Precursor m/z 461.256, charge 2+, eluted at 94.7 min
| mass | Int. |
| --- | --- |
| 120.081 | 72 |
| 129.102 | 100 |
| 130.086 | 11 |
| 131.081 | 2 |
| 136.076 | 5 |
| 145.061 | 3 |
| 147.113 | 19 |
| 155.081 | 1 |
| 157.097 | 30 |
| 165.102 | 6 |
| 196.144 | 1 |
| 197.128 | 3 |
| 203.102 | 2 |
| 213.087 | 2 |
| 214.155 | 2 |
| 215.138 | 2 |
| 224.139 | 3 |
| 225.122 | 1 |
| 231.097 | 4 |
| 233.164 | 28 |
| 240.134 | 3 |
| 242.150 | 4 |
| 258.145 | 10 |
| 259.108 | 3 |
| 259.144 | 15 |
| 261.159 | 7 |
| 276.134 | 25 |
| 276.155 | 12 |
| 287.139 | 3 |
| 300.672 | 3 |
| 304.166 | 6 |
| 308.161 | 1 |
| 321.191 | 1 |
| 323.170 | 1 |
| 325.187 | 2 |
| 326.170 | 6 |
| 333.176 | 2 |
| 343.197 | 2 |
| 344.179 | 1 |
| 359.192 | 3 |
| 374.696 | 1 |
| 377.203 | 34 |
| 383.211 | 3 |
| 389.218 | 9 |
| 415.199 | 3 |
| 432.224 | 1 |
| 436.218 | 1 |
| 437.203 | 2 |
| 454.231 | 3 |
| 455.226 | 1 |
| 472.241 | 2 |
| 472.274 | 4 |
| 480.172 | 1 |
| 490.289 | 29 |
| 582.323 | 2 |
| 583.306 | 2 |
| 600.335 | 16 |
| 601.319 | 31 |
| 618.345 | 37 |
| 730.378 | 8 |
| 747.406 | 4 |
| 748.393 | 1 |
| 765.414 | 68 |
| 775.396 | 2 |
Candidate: (+43.01)-LFQLTEK
Confidence in the match: medium
Precursor neutral mass: 920.497 Da
Marked peaks: 120.081 imm F; 129.102 a1; 130.086 y1-NH3; 147.113 y1; 157.097 b1; 197.128 int(LT-H2O); 203.102 int(TE-CO); 213.087 int(TE-H2O); 214.155 int(QL-CO); 215.138 int(LT); 231.097 int(TE); 242.150 int(QL); 258.145 y2-H2O; 276.134 int(FQ); 276.155 y2; 300.672 y5-H2O^2; 304.166 b2; 325.187 int(QLT-H2O); 326.170 int(LTE-H2O); 343.197 int(QLT); 344.179 int(LTE); 359.192 y3-H2O; 374.696 y6-NH3^2; 377.203 y3; 383.211 y6^2; 389.218 int(FQL); 415.199 b3-NH3; 432.224 b3; 472.241 int(QLTE); 472.274 y4-H2O; 490.289 y4; 600.335 y5-H2O; 601.319 y5-NH3; 618.345 y5; 747.406 y6-H2O; 748.393 y6-NH3; 765.414 y6; 775.396 b6

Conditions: Digested with trypsin. How were the spectra acquired? On Orbitrap Exploris 480, using HCD.